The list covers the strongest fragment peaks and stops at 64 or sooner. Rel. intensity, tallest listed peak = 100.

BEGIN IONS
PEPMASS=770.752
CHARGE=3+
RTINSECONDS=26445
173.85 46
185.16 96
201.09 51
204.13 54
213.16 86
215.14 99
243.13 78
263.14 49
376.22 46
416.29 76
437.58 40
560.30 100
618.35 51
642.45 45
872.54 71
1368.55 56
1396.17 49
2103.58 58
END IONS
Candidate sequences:
- IVYLEYTGEGAIEETLLLVGK: 90%
Mods: none | Elemental formula: C107H172N22O34 | Calculated monoisotopic mass: 2309.2406 Da | Intensity explained: 65% | Bond coverage: 7 of 20 | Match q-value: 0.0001 | Protein: Cytosol aminopeptidase domain-containing protein (TRIADDRAFT_28416, B3S3I1) | Precursor neutral mass: 2309.234 Da | Stretches of unproven order: I1-V2, L4-E5, Y6-E13, E14-T15, L18-V19, G20-K21
Ions assigned: 204.13 (y2); 416.29 (y4); 642.45 (y6); 872.54 (y8); 213.16 (b2); 376.22 (b3); 618.35 (b5); 185.16 (a2); 215.14 (int. TL); 243.13 (int. LE); 263.14 (int. VY)

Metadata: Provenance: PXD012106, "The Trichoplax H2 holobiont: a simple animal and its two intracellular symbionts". This sample is of Trichoplax sp. H2 origin. The digesting enzyme was trypsin. Instrument: Q Exactive; fragmentation: HCD.